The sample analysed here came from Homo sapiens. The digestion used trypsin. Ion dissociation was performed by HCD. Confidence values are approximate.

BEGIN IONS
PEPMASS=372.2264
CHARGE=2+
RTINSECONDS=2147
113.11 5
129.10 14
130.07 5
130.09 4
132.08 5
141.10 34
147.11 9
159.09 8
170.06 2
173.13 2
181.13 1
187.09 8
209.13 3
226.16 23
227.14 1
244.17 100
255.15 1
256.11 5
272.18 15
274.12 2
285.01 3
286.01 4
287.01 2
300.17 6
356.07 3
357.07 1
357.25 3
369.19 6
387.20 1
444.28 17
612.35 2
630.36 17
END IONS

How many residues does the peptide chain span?
6 amino acid residues.

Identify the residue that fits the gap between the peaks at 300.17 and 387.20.
The spacing comes out at 87.03. That corresponds to serine (S), residue mass 87.03.

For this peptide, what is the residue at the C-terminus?
Lysine, symbol K.

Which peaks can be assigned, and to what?
  147.11 y1
  244.17 y2
  357.25 y3
  444.28 y4
  630.36 y5
  300.17 b2
  387.20 b3
  129.10 y1-H2O
  130.09 y1-NH3
  226.16 y2-H2O
  227.14 y2-NH3
  612.35 y5-H2O
  369.19 b3-H2O
  272.18 a2
  256.11 int(WS-H2O)
  274.12 int(WS)
  159.09 immonium W

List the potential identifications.
IWSIPK
Match confidence: 98%